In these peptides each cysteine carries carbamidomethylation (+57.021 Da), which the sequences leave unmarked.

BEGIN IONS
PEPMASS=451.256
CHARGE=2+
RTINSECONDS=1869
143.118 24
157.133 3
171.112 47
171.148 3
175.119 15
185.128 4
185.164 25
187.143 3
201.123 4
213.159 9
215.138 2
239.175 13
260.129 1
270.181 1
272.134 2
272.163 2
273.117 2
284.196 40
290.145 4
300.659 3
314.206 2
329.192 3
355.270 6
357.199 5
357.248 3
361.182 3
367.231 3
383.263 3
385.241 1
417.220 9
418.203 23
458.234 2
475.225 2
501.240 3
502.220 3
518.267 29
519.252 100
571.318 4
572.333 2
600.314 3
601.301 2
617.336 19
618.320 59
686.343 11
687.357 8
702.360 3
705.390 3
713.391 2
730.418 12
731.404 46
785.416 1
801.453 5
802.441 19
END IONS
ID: VALVTGAN(deam)R [very high]
Chemical formula: C38H68N12O13; Organism: Homo sapiens; Neutral mass: 900.497 Da; Residues whose order the peaks leave open: none
Fragment assignments:
  175.119 y1
  290.145 y2
  361.182 y3
  418.203 y4
  519.252 y5
  260.129 y5(2+)
  618.320 y6
  731.404 y7
  802.441 y8
  171.112 b2
  284.196 b3
  383.263 b4
  272.134 y2-H2O
  273.117 y2-NH3
  501.240 y5-H2O
  502.220 y5-NH3
  600.314 y6-H2O
  300.659 y6-H2O(2+)
  713.391 y7-H2O
  357.199 y7-H2O(2+)
  785.416 y8-NH3
  143.118 a2
  355.270 a4
  157.133 AL-CO internal
  185.128 AL internal
  185.164 LV-CO internal
  201.123 VT internal
  213.159 LV internal
  314.206 LVT internal
  385.241 ALVT internal

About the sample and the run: The sample was sourced from Homo sapiens. The enzyme used for digestion was trypsin. Which fragmentation method? HCD.